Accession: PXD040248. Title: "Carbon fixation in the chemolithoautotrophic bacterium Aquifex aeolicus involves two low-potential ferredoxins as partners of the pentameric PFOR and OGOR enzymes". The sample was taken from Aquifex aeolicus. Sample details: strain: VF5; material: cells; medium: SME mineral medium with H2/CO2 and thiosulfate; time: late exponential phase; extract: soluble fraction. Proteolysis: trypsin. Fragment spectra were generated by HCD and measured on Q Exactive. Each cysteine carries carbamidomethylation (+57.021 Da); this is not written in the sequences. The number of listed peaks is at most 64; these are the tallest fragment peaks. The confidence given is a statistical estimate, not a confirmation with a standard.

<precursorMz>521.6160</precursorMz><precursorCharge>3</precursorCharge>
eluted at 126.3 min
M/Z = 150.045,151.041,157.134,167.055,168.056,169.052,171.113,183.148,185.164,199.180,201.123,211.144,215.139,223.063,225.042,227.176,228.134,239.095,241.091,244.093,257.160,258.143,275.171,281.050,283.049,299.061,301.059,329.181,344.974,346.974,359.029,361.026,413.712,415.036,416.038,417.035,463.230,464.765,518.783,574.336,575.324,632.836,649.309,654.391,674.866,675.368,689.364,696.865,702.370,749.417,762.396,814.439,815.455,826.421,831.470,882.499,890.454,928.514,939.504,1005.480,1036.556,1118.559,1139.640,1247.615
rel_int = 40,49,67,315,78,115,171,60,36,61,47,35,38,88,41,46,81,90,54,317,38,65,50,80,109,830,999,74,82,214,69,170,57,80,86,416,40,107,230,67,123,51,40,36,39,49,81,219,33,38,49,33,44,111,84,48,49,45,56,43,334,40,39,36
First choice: GLGADLPLHDWLQK
Certainty: 99%
PTMs: none
Formula: C72H111N19O20
Mass error: +0.6 ppm
Share of listed intensity explained: 29%
Cleavages seen: 10 of 13
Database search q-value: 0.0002
Protein: 5-methylthioadenosine/S-adenosylhomocysteine deaminase (mtaD, O66851)
Protein positions: 69-82
Neutral mass: 1561.826 Da
Order not fixed by the main ion series: G1-L2, W11-L12, Q13-K14
Ions assigned: y2 (275.171), y4 (574.336), y5 (689.364), y6 (826.421), y6++ (413.712), y7 (939.504), y8 (1036.556), y8++ (518.783), y9++ (575.324), y10++ (632.836), y12++ (696.865), b2 (171.113), b3 (228.134), y2-H2O (257.160), y2-NH3 (258.143), internal-GAD (244.093), internal-PLHD (463.230), internal-PLHDW (649.309), internal-PLHDWL (762.396)